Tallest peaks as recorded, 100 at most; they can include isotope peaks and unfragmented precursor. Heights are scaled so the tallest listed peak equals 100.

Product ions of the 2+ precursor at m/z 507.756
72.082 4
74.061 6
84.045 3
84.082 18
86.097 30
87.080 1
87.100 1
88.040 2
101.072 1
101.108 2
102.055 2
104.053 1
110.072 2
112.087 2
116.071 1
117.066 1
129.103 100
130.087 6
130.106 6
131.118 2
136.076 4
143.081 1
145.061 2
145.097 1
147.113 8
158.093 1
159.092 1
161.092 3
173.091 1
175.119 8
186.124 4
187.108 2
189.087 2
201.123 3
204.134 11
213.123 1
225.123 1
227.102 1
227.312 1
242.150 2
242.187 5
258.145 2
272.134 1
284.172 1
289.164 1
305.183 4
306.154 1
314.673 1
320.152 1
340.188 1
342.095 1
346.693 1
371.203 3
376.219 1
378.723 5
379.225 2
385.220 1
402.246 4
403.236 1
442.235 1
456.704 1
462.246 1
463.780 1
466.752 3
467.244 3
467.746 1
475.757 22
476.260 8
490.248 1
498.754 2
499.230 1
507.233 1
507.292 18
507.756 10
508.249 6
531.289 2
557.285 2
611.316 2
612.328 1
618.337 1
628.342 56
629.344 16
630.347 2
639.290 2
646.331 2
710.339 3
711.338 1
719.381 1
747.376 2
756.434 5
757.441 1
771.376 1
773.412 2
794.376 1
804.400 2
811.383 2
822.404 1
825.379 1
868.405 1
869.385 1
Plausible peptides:
1. RFSM[+15.9949]TATGK, 90%
Elemental formula: C42H71N13O14S | Calculated mass: 1013.4964 Da | Matched intensity: 49% | Cleavages seen: 4 of 8 | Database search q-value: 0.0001 | Protein match: Large ribosomal subunit protein bL35 (rpmI, A1B4C2) | Position in protein: 13-21 | Neutral mass: 1013.497 Da | Order not fixed by the main ion series: R1-T5
Annotation:
129.10	y1-H2O
475.76	precursor-CH4SO²⁺
84.08	immonium K-NH3
204.13	y2
507.76	precursor²⁺
147.11	y1
476.26	precursor-CH4SO²⁺+i
74.06	immonium T
130.11	y1-H2O+i
130.09	y1-NH3
305.18	y3
186.12	y2-H2O
710.34	b6
112.09	immonium R-NH3
804.40	b8-CH4SO
101.11	immonium K
187.11	y2-NH3
646.33	b6-CH4SO
747.38	b7-CH4SO
639.29	b5
498.75	precursor-H2O²⁺
811.38	b7
868.41	b8
711.34	b6+i
376.22	y4
320.15	b5²⁺
104.05	immonium M

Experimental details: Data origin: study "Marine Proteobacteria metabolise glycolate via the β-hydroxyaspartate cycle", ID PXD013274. Sample source (organism): Paracoccus denitrificans PD1222. For digestion, trypsin was used. The peptides were measured on Q Exactive.